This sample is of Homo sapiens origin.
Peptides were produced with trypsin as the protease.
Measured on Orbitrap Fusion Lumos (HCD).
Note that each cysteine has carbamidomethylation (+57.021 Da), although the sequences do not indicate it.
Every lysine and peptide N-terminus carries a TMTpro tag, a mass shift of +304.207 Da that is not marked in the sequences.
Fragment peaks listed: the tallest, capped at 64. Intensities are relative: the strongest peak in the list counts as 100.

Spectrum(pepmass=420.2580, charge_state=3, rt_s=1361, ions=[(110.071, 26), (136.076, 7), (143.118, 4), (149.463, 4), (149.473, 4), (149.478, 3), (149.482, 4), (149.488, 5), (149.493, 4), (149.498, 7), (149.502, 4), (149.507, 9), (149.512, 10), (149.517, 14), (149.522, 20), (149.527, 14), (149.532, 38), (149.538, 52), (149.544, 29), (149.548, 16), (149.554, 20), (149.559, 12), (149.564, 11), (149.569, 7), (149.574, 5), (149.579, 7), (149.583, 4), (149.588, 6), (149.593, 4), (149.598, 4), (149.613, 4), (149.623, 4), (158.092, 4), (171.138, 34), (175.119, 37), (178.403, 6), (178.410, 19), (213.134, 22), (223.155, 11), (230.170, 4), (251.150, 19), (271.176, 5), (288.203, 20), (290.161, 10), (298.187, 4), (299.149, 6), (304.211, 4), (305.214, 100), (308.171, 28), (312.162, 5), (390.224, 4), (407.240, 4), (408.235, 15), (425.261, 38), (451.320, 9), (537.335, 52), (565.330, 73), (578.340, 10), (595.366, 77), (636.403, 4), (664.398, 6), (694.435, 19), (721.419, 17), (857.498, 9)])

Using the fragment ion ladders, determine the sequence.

A neutral mass of 1257.752 Da follows from the precursor at m/z 420.2580 with charge 3+.

Starting from water plus a proton (19.018), the y series reads from the C-terminus:
y1 175.119: +156.101 = R
y2 288.203: +113.084 = L/I
y3 425.261: +137.058 = H
y5 595.366: +170.105 = a gap that may be A + V, or G + L/I (this step gives no order)
y6 694.435: +99.069 = V
y7 857.498: +163.063 = Y
From the last y ion to the intact peptide (MH+): 401.26 = P with the terminal +304.21

The b ions, taken from the N-terminus, build up from a proton (1.007):
b2 565.330: +564.323 = a gap that may be L/I + M(+15.99), or P + Y, after taking off the terminal +304.21 (this step gives no order)
b3 664.398: +99.068 = V
b4 721.419: +57.021 = G

From b 721.419, y 425.261 and the neutral mass: 113.09 = L/I

The peptide in the match is PYVGIHLR, at 1257.752 Da by calculation. These steps cannot tell L from I.

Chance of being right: 0.99
Ion assignments: y1 at 175.12 | y2 at 288.20 | y3 at 425.26 | y3 2+ at 213.13 | y5 at 595.37 | y5 2+ at 298.19 | y6 at 694.44 | y7 at 857.50 | b2 at 565.33 | b3 at 664.40 | b4 at 721.42 | y1-NH3 at 158.09 | y2-NH3 at 271.18 | y3-NH3 at 408.24 | y5-NH3 at 578.34 | a2 at 537.34 | a3 at 636.40 | internal IH-CO at 223.16 | internal IH at 251.15 | internal GIH at 308.17 | internal VGIH at 407.24 | immonium H at 110.07 | immonium Y at 136.08 | tag ion at 305.21